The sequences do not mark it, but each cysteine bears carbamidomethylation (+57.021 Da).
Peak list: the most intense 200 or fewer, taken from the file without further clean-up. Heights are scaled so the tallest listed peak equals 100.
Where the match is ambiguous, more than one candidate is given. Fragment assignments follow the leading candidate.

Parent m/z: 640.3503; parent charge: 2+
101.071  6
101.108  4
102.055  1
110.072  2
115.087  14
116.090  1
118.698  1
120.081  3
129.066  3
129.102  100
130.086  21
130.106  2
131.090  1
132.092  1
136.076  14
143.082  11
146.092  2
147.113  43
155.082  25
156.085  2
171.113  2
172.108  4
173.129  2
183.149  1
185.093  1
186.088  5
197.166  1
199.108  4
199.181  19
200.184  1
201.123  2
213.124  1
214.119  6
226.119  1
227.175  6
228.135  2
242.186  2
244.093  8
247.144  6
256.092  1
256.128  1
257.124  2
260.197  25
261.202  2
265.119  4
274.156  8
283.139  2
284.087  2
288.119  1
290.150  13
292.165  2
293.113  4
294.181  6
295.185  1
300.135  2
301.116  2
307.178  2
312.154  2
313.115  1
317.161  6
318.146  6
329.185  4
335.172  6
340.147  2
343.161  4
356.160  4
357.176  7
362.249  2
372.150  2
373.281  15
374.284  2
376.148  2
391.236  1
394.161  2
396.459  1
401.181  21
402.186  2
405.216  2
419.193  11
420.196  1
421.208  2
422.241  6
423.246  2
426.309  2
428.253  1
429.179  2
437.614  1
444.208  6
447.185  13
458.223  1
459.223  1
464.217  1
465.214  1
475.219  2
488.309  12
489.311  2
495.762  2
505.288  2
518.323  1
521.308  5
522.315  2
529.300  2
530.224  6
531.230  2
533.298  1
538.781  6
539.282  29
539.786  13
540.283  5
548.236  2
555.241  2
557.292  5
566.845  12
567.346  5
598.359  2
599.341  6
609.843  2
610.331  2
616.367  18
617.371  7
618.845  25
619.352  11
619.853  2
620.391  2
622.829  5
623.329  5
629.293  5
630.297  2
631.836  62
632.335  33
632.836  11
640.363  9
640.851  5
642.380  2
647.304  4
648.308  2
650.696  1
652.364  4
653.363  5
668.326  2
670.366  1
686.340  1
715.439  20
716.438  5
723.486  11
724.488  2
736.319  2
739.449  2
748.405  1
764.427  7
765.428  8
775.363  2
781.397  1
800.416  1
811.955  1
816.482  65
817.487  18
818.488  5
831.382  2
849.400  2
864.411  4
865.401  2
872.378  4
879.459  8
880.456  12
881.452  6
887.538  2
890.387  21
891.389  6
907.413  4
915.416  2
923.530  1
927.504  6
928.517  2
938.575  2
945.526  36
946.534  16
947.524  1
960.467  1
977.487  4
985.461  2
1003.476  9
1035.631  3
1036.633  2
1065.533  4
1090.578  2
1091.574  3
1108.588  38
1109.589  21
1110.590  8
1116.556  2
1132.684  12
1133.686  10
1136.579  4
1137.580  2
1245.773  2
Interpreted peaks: 147.113 (y1 +K); 260.197 (y2 +L); 373.281 (y3 +I); 488.309 (y4 +D); 616.367 (y5 +Q); 715.439 (y6 +V); 816.482 (y7 +T); 945.526 (y8 +E); 1108.588 (y9 +Y); 172.108 (b1 +(carb)-K); 335.172 (b2 +Y); 464.217 (b3 +E); 907.413 (b7); 129.102 (y1-H2O); 130.086 (y1-NH3); 242.186 (y2-H2O); 598.359 (y5-H2O); 599.341 (y5-NH3); 1090.578 (y9-H2O); 317.161 (b2-H2O); 318.146 (b2-NH3); 447.185 (b3-NH3); 548.236 (b4-NH3); 647.304 (b5-NH3); 775.363 (b6-NH3); 890.387 (b7-NH3); 1003.476 (b8-NH3); 1116.556 (b9-NH3); 307.178 (a2); 631.836 (precursor-NH3²⁺); 173.129 (int TV-CO); 201.123 (int TV); 228.135 (int VQ); 244.093 (int QD); 265.119 (int YE-CO); 293.113 (int YE); 329.185 (int TVQ); 343.161 (int VQD); 357.176 (int QDI); 376.148 (int YET-H2O); 394.161 (int YET); 444.208 (int TVQD); 458.223 (int ETVQ); 101.071 (immonium Q); 101.108 (immonium K); 102.055 (immonium E); 136.076 (immonium Y); 130.106 (y1-H2O M+1); 131.090 (y1-NH3 M+1); 261.202 (y2 M+1); 374.284 (y3 M+1); 489.311 (y4 M+1); 617.371 (y5 M+1); 632.335 (precursor-NH3²⁺ M+1); 632.836 (precursor-NH3²⁺ M+2); 648.308 (b5-NH3 M+1); 716.438 (y6 M+1); 817.487 (y7 M+1); 818.488 (y7 M+2); 891.389 (b7-NH3 M+1); 946.534 (y8 M+1); 1109.589 (y9 M+1); 1110.590 (y9 M+2)
Best match: (carb)-KYETVQDILK
Match confidence: 0.99
Precursor mass error: +3.2 ppm | Explained intensity: 57% | Bond coverage: 9 of 9 | Species: Homo sapiens | Residues whose order the peaks leave open: none
Likely interfering peptide: IIGDASTQTDALKLPPSQPPRLLK (4+), giving 227.175 (b2); 557.292 (b6); 723.486 (y6); 938.575 (y8); 1035.631 (y9); 1132.684 (y10); 1245.773 (y11)

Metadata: Sample: Homo sapiens. The protease used was trypsin. The method of fragmentation was HCD.